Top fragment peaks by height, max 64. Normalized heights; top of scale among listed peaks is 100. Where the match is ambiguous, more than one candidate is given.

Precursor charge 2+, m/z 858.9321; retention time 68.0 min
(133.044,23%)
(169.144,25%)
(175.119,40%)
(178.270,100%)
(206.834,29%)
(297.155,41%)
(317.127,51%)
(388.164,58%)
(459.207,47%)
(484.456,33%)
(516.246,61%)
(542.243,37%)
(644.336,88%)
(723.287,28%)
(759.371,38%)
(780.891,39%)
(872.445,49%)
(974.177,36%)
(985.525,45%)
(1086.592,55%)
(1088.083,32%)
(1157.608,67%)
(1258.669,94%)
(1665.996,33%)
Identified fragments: 175.119 y1 +R, 516.246 y4 +PED, 644.336 y5 +K, 759.371 y6 +D, 872.445 y7 +L, 985.525 y8 +I, 1086.592 y9 +T, 1157.608 y10 +A, 1258.669 y11 +T, 780.891 y14(2+) +C[Carbamidomethyl]AA, 317.127 b2 +[Carbamyl]-LC[Carbamidomethyl], 388.164 b3 +A, 459.207 b4 +A, 542.243 b5-H2O, 133.044 imm(C(cam))
Likeliest peptide: [Carbamyl]-LC[Carbamidomethyl]AATATILDKPEDR (0.90)
Modifications: carbamylation on the N-terminus and carbamidomethylation on C2
Formula: C71H121N21O26S
Calculated mass: 1715.8512 Da
Error: -0.9 ppm
Explained intensity: 69%
Cleavages seen: 12 of 14
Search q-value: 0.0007
Organism: Mus musculus

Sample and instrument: The specimen is from Mus musculus. Experimental condition: material: testis; time: adult; extract: 80S ribosome (monosome) proteins. The proteins underwent trypsin digestion. The instrument in this experiment was Orbitrap Fusion Lumos; ions were fragmented by HCD.